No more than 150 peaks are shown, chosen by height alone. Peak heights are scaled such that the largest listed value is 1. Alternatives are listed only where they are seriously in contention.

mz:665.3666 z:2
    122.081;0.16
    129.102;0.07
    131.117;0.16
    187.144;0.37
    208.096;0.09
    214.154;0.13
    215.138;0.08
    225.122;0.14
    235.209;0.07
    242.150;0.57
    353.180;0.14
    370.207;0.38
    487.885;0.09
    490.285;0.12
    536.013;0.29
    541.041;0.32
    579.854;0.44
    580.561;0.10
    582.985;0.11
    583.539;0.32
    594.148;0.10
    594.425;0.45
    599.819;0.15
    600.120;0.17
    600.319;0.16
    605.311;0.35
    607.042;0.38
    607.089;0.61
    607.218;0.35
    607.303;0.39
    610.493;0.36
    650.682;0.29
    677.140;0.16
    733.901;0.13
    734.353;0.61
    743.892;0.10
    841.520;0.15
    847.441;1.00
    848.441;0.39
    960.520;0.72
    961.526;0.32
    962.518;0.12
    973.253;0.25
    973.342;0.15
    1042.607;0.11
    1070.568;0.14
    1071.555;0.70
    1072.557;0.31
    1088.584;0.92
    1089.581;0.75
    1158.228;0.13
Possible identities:
* IQQILEDTLEK	99%
PTMs: none | Molecular formula: C58H100N14O21 | Theoretical neutral mass: 1328.7187 Da | Share of listed intensity explained: 57% | Backbone bonds with an ion: 6 of 10 | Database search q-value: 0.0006 | Protein's organism: Spironucleus salmonicida | Order not fixed by the main ion series: I1-Q2, T8-K11
Annotated peaks:
y1-H2O	129.102
internal-TL-CO	187.144
a2	214.154
internal-TL	215.138
b2-NH3	225.122
b2	242.150
b3-NH3	353.180
b3	370.207
y4	490.285
y10-H2O 2+	599.819
y10-H2O 2+ isotope	600.319
y5	605.311
y6	734.353
y7	847.441
y7 isotope	848.441
y8	960.520
y8 isotope	961.526
y9-H2O	1070.568
y9-NH3	1071.555
y9-NH3 isotope	1072.557
y9	1088.584
y9 isotope	1089.581

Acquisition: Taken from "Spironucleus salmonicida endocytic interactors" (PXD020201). The specimen is from Spironucleus salmonicida. Sample conditions: extract: native anti-HA co-immunoprecipitation eluate. Protein digestion was performed with trypsin. Instrument for these spectra: Orbitrap Fusion Lumos.